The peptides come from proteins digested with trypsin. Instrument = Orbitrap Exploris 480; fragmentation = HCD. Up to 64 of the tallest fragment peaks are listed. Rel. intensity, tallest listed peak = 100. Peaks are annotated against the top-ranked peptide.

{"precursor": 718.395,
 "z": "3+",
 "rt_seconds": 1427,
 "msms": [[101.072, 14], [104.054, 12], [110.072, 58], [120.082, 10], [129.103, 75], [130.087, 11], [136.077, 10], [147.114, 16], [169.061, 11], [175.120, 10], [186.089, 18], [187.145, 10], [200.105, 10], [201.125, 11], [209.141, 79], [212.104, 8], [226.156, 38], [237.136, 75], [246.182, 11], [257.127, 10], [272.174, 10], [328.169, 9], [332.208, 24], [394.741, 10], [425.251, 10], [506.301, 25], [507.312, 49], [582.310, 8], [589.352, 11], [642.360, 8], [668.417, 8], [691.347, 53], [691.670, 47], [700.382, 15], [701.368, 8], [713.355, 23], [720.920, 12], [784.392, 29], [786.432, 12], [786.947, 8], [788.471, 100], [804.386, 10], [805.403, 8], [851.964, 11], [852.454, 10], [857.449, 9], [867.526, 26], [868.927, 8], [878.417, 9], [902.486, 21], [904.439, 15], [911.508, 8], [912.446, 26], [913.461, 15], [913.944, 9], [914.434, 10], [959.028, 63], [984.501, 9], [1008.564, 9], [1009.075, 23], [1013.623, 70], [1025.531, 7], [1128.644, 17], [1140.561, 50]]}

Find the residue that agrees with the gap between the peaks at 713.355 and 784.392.
Observed difference: 71.037. Matching residue: alanine (A). Residue mass: 71.037.

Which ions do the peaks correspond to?
147.114 y1, 246.182 y2, 506.301 y4, 788.471 y7, 394.741 y7 2+, 1013.623 y9, 507.312 y9 2+, 1128.644 y10, 720.920 y13 2+, 786.432 y14 2+, 851.964 y15 2+, 902.486 y16 2+, 959.028 y17 2+, 1008.564 y18 2+, 237.136 b2, 582.310 b5, 713.355 b6, 784.392 b7, 912.446 b8, 1025.531 b9, 1140.561 b10, 129.103 y1-H2O, 130.087 y1-NH3, 332.208 b3-H2O, 209.141 a2, 200.105 internal-AQ, 226.156 internal-PK, 642.360 internal-PGKPYV, 101.072 Q immonium, 104.054 M immonium, 110.072 H immonium, 136.077 Y immonium

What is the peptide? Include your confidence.
HVLTMMAQLDPKPGKPYVK [99%]

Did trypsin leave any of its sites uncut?
Count: 0.